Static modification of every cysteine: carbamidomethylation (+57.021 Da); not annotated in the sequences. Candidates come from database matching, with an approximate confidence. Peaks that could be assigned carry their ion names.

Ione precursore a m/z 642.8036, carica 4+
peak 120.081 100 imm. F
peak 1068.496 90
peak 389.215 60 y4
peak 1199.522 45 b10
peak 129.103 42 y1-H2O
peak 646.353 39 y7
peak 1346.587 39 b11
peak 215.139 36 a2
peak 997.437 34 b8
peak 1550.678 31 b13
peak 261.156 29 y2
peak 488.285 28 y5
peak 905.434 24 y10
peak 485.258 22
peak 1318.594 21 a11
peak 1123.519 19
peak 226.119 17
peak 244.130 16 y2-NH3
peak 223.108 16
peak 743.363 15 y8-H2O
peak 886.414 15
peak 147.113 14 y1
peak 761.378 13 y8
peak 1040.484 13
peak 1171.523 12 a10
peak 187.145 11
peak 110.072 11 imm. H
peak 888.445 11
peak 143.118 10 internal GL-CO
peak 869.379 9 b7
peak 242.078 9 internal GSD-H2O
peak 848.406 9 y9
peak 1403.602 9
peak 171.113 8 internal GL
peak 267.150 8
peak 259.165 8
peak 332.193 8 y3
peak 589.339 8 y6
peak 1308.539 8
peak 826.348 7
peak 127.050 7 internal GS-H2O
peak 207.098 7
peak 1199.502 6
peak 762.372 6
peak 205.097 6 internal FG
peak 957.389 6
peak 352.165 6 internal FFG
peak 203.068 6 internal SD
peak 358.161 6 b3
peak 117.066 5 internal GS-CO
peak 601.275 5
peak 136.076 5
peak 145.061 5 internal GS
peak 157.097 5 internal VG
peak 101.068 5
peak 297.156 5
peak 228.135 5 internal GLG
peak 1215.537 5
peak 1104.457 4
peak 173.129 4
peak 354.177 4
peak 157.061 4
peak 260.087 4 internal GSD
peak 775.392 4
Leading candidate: LEDKDMHQAMFFGLGSDGTVGANK
Confidence in the match: very high, 99%
Close rivals: none
Molecular formula: C110H170N30O37S2; Monoisotopic mass: 2567.1785 Da; Precursor mass error: +2.7 ppm; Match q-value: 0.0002; Stretches of unproven order: L1-D3, K4-H7, A9-M10, F12-G13

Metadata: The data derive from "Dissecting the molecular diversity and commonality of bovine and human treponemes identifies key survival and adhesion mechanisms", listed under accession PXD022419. Experimental condition: organism: Treponema pedis; material: cell pellet. The peptides come from proteins digested with trypsin. Acquisition instrument: Q Exactive.